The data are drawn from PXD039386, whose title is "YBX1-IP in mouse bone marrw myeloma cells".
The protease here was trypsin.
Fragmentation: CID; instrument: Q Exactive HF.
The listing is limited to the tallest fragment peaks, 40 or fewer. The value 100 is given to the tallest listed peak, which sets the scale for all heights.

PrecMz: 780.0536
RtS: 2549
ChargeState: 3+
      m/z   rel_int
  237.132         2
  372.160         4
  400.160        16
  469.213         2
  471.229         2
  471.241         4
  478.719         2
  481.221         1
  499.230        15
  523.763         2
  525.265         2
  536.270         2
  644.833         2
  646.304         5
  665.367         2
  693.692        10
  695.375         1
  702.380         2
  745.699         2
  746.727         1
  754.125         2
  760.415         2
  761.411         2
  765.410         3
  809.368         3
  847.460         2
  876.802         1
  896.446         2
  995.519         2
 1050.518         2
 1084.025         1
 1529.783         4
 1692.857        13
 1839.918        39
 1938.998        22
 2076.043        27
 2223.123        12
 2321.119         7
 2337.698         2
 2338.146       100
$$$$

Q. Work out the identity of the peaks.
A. 2338.146 prec, 1839.918 y15, 2076.043 y17, 1938.998 y16, 400.160 b3, 499.230 b4, 1692.857 y14, 2223.123 y18, 646.304 b5, 1529.783 y13, 372.160 a3, 809.368 b6, 765.410 y13 2+, 644.833 y11 2+, 1050.518 b8, 469.213 b7 2+, 523.763 y9 2+, 481.221 b4-H2O

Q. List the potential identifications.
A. N(deam)FHVFYQLLEGGEEETLRR
ID confidence: very likely

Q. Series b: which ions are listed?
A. b3, b4, b5, b6, b7 and b8.

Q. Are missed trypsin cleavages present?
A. Yes: after R18 (1 in all).

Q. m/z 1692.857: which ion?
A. The m/z 1692.857 peak is y14, meaning the last 14 residues (YQLLEGGEEETLRR), charge 1+.